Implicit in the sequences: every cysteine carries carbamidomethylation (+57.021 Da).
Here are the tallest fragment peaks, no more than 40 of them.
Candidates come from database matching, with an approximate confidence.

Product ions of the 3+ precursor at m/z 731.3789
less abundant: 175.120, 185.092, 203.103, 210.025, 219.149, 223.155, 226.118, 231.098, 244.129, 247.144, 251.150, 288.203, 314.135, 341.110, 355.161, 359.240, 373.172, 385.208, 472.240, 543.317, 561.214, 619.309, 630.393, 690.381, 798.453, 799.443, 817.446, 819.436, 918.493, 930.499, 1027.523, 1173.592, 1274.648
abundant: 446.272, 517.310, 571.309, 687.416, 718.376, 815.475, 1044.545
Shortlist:
1. DKEVVFVTTENDQGLASALR (99%)
Formula: C94H154N26O34
Calculated mass: 2191.1121 Da
Share of listed intensity explained: 89%
Bonds covered: 18 of 19
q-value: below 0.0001
Stretches of unproven order: D1-K2
Fragment ions: y1 (175.120); internal TT-H2O (185.092); internal TT (203.103); internal VF-CO (219.149); b2-H2O (226.118); internal TE (231.098); b2 (244.129); internal VF (247.144); y2 (288.203); b3-H2O (355.161); y3 (359.240); b3 (373.172); y4 (446.272); b4 (472.240); y5 (517.310); a5 (543.317); b5 (571.309); y6 (630.393); y7 (687.416); a6 (690.381); b6 (718.376); y8-NH3 (798.453); y8 (815.475); b7 (817.446); b8 (918.493); y9 (930.499); y10-NH3 (1027.523); y10 (1044.545); y11 (1173.592)

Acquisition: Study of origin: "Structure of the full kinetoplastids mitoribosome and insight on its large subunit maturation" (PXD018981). Species in the dataset: Leishmania tarentolae and Trypanosoma cruzi cruzi. The proteins underwent trypsin digestion. The peptides were measured on Q Exactive.